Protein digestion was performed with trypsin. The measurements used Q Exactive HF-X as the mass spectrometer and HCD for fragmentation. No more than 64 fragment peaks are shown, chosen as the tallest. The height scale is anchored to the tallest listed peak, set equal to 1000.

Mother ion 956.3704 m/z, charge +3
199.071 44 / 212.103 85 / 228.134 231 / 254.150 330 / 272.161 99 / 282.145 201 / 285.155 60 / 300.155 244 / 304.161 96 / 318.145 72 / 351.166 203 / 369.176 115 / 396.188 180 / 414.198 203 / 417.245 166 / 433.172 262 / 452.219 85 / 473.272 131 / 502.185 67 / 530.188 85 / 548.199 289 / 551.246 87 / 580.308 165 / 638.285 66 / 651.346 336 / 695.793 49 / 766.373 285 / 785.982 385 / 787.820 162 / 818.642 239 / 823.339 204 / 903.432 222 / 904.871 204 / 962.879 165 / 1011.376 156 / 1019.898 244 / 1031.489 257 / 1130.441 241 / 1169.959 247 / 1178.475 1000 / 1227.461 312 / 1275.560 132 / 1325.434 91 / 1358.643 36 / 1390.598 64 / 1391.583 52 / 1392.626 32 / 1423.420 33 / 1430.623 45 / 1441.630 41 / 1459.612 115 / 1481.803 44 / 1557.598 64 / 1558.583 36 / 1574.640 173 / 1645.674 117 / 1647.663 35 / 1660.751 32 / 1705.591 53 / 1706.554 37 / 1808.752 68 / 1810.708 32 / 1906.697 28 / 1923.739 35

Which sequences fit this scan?
EGINPGYDDYADS[Phospho]DEDQHDAYLER
Reliability: 98%

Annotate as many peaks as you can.
| m/z | ion |
|---|---|
| 304.161 | y2 |
| 417.245 | y3 |
| 580.308 | y4 |
| 651.346 | y5 |
| 766.373 | y6 |
| 903.432 | y7 |
| 452.219 | y7++ |
| 1031.489 | y8 |
| 1275.560 | y10 |
| 638.285 | y10++ |
| 1390.598 | y11 |
| 695.793 | y11++ |
| 1557.598 | y12 |
| 1906.697 | y15 |
| 1011.376 | y16++ |
| 1227.461 | y20++ |
| 300.155 | b3 |
| 414.198 | b4 |
| 1459.612 | y12-H3PO4 |
| 1574.640 | y13-H3PO4 |
| 787.820 | y13-H3PO4++ |
| 1645.674 | y14-H3PO4 |
| 823.339 | y14-H3PO4++ |
| 904.871 | y15-H3PO4++ |
| 1019.898 | y17-H3PO4++ |
| 282.145 | b3-H2O |
| 396.188 | b4-H2O |
| 551.246 | b6-NH3 |
| 272.161 | a3 |
| 212.103 | int. NP |
| 228.134 | int. IN |
| 285.155 | int. GIN |
| 318.145 | int. PGY |
| 433.172 | int. PGYD |
| 548.199 | int. PGYDD |

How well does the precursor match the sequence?
The m/z should be 956.3699 in theory, so the error is +0.5 ppm.

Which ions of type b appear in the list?
b3 and b4.